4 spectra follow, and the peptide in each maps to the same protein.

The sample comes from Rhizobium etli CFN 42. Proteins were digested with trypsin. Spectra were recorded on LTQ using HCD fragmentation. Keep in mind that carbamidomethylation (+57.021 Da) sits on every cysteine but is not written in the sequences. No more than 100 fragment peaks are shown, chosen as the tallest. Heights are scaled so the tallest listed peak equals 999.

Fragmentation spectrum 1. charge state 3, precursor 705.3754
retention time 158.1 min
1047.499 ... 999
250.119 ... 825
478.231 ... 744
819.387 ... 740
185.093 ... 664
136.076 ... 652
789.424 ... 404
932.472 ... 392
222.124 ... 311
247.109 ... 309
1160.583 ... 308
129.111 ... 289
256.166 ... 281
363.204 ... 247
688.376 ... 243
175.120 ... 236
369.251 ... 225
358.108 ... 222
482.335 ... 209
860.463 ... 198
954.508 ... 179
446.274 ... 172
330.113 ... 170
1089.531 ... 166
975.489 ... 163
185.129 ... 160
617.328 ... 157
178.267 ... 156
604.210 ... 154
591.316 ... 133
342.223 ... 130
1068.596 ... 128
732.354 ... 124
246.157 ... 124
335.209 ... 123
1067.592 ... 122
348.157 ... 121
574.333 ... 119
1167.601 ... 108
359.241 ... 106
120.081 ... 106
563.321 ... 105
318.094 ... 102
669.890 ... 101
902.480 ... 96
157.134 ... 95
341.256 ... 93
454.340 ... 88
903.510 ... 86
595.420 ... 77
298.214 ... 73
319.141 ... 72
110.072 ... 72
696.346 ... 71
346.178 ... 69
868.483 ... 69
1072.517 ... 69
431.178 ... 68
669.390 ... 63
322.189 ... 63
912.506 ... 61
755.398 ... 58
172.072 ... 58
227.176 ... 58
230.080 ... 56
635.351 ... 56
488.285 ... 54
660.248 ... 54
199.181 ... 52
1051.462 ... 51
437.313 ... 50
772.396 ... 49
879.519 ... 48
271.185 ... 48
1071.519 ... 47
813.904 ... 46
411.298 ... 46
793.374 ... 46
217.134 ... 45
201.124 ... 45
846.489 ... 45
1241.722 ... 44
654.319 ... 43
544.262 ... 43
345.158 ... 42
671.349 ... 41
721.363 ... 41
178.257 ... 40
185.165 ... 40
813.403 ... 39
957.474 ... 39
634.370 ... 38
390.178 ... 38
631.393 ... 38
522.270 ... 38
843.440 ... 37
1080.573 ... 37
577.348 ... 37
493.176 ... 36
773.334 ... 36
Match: LAALLLSDDLNDATNQSLAR [very strong]
Peak identities:
175.120	y1
246.157	y2
359.241	y3
446.274	y4
574.333	y5
688.376	y6
789.424	y7
860.463	y8
975.489	y9
1089.531	y10
185.129	b2
256.166	b3
369.251	b4
482.335	b5
595.420	b6
912.506	b9
671.349	y6-NH3
772.396	y7-NH3
843.440	y8-NH3
957.474	y9-H2O
1071.519	y10-H2O
157.134	a2
341.256	a4
454.340	a5
298.214	int. ALL
318.094	int. SDD
411.298	int. ALLL
431.178	int. LSDD

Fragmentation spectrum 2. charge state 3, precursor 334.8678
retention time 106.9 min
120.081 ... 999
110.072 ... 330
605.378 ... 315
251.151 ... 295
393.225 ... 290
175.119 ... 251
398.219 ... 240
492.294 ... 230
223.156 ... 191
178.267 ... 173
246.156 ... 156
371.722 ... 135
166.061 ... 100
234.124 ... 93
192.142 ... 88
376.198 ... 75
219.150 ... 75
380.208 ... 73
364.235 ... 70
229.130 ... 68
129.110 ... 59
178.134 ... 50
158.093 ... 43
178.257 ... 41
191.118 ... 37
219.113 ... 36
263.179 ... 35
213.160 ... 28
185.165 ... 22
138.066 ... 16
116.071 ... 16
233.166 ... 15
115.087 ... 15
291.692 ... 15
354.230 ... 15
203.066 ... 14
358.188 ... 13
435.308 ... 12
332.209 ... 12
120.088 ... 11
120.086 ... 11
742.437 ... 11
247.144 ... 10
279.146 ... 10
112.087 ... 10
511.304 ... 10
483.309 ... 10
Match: FLHLVFAR [very strong]
Peak identities:
175.119	y1
246.156	y2
393.225	y3
492.294	y4
605.378	y5
742.437	y6
371.722	y6^2
398.219	b3
511.304	b4
158.093	y1-NH3
229.130	y2-NH3
376.198	y3-NH3
380.208	b3-H2O
233.166	a2
483.309	a4
185.165	int. LV-CO
191.118	int. FA-CO
213.160	int. LV
219.113	int. FA
219.150	int. VF-CO
223.156	int. LH-CO
247.144	int. VF
251.151	int. LH
364.235	int. LHL
110.072	immonium H
112.087	immonium R-NH3
120.081	immonium F

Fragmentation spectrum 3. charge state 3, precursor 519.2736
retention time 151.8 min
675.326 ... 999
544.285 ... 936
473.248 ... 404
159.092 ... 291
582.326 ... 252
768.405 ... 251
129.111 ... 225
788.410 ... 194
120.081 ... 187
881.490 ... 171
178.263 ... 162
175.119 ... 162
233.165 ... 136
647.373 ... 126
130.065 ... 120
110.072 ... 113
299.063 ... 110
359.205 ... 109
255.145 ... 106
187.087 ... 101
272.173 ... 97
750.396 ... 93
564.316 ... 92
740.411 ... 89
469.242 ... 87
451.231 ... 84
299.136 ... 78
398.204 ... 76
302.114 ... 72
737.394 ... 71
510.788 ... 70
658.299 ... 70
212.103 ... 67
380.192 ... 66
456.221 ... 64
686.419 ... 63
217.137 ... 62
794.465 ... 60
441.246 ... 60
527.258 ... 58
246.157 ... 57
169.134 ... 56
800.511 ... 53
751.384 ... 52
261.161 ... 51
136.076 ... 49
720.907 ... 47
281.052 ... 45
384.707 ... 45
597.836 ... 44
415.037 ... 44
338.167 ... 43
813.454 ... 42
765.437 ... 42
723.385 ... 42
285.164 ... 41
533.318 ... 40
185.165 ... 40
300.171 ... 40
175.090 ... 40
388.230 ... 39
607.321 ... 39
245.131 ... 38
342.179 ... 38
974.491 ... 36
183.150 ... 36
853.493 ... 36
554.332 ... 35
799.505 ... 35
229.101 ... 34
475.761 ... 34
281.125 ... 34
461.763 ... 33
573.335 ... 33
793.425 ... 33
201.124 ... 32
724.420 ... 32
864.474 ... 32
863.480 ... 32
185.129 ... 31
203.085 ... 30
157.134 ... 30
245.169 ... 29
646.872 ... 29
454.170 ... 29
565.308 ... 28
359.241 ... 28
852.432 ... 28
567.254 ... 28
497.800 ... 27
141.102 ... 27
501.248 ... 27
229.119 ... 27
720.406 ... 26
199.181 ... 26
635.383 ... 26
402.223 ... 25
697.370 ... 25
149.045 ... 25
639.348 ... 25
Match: APNSVLWLMANSPR [very strong]
Peak identities:
175.119	y1
272.173	y2
359.205	y3
473.248	y4
544.285	y5
675.326	y6
338.167	y6^2
788.410	y7
974.491	y8
469.242	b5
582.326	b6
768.405	b7
881.490	b8
342.179	y3-NH3
456.221	y4-NH3
527.258	y5-NH3
658.299	y6-NH3
451.231	b5-H2O
564.316	b6-H2O
750.396	b7-H2O
751.384	b7-NH3
863.480	b8-H2O
141.102	a2
255.145	a3
441.246	a5
554.332	a6
740.411	a7
853.493	a8
175.090	int. MA-CO
203.085	int. MA
212.103	int. PN
217.137	int. LM-CO
245.131	int. LM
281.125	int. PNS-H2O
299.136	int. PNS
300.171	int. LW
398.204	int. PNSV
697.370	int. PNSVLW
159.092	immonium W

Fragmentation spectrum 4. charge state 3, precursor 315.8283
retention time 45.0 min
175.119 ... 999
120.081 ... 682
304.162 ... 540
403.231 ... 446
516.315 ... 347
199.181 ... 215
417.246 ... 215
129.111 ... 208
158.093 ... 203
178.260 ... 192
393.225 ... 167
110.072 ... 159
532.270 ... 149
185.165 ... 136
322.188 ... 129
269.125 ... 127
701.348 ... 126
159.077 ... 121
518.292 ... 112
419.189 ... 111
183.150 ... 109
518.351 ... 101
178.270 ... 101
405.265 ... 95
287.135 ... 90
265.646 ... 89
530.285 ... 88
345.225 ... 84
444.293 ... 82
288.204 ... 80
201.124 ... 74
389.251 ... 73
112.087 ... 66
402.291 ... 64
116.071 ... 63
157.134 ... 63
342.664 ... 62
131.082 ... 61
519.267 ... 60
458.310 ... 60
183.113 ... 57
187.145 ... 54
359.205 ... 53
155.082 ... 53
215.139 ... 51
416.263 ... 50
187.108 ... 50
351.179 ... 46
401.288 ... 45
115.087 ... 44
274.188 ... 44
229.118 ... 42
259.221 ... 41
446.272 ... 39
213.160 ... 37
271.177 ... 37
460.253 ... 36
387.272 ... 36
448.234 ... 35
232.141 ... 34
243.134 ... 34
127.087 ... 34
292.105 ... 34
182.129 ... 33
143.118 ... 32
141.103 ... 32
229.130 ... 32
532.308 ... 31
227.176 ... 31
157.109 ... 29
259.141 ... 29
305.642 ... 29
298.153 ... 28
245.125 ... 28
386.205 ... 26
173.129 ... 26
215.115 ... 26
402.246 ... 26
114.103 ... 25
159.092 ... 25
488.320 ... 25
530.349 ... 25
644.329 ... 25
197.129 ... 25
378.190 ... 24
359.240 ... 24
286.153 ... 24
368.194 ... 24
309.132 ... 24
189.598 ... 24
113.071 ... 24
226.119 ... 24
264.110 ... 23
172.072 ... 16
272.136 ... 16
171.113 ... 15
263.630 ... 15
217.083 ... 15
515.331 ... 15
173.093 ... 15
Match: FPGNHAFR [very strong]
Peak identities:
175.119	y1
322.188	y2
393.225	y3
530.285	y4
265.646	y4^2
644.329	y5
701.348	y6
351.179	y6^2
157.109	y1-H2O
158.093	y1-NH3
342.664	y6-NH3^2
269.125	int. PGN
309.132	int. GNH
110.072	immonium H
112.087	immonium R-NH3
120.081	immonium F

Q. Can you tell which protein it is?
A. Glycosyltransferase TPR domain protein (RHE_CH00668, Q2KCF2).

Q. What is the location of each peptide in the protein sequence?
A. LAALLLSDDLNDATNQSLAR (48-67), FPGNHAFR (73-80), FLHLVFAR (81-88), APNSVLWLMANSPR (361-374).

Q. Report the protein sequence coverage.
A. They cover 9% of the protein, 50 of its 544 residues.